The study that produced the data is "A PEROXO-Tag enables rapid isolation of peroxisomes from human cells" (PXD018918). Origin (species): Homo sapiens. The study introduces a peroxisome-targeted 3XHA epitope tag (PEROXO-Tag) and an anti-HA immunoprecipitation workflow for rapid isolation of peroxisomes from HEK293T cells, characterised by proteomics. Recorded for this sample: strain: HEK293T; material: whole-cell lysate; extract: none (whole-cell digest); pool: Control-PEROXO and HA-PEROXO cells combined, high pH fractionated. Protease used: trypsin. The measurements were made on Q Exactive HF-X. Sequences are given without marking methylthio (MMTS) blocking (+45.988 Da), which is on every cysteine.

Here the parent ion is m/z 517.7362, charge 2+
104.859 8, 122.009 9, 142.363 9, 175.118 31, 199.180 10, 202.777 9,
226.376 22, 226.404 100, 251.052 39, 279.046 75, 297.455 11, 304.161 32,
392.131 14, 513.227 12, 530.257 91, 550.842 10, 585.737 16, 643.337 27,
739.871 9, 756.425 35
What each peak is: y4 at 530.257, b2 at 279.046, a2 at 251.052, y6 at 756.425, y2 at 304.161, y1 at 175.118, y5 at 643.337, b3 at 392.131, y4-17 at 513.227, a1 at 122.009
Plausible peptides:
1. CEILPEER: 99%
Molecular formula: C42H71N11O15S2; Intensity explained: 64%; Backbone bonds with an ion: 5 of 7; Neutral mass: 1033.458 Da